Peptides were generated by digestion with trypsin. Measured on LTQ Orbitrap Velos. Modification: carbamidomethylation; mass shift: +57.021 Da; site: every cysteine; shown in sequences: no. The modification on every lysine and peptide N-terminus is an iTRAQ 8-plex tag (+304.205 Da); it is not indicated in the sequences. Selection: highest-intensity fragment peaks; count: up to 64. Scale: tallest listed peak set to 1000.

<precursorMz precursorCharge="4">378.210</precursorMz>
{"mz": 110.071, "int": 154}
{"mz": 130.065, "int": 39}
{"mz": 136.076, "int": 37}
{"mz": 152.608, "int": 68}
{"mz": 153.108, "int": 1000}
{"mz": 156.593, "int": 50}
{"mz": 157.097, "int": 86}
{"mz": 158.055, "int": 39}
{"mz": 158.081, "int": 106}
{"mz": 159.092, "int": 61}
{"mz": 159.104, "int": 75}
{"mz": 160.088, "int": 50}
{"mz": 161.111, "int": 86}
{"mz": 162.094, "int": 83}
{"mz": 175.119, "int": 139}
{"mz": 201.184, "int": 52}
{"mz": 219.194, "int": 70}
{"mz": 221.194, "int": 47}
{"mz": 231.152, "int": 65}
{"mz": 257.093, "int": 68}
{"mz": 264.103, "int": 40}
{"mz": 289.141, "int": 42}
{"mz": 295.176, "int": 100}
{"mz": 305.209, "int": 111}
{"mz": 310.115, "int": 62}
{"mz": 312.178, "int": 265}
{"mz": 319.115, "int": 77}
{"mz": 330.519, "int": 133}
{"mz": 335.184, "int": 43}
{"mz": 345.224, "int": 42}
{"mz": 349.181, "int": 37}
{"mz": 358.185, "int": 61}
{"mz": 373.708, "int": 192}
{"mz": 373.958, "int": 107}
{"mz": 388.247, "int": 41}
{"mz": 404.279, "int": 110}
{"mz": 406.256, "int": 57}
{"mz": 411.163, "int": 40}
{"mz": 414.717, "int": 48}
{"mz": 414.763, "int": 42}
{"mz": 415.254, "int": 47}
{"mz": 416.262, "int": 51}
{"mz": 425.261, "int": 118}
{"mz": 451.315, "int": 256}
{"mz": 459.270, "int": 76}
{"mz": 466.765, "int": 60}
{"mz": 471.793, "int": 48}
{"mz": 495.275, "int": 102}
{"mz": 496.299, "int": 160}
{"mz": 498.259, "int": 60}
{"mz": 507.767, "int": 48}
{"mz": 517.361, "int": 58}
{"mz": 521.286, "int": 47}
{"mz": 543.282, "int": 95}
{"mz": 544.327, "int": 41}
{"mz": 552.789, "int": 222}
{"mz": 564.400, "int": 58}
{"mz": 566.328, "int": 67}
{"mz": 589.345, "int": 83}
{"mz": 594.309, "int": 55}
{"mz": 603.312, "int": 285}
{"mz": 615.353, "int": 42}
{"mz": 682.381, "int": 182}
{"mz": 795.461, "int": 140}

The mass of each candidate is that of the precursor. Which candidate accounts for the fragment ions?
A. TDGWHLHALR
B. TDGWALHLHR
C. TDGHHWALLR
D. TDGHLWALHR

Choice D, TDGHLWALHR. b and y ions matched: 9 for A, 11 for B, 9 for C and 16 for D.

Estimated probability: 99%
Assigned peaks: imm. H at 110.071, y2²⁺ at 156.593, imm. W at 159.092, y1 at 175.119, int. DGH at 310.115, y2 at 312.178, y8³⁺ at 330.519, b4-H2O²⁺ at 349.181, b4²⁺ at 358.185, parent-H2O⁴⁺ at 373.708, parent-NH3⁴⁺ at 373.958, b1 at 406.256, y3 at 425.261, y7²⁺ at 466.765, y8²⁺ at 495.275, y4 at 496.299, b6²⁺ at 507.767, b2 at 521.286, b7²⁺ at 543.282, y9²⁺ at 552.789, y5 at 682.381, y6 at 795.461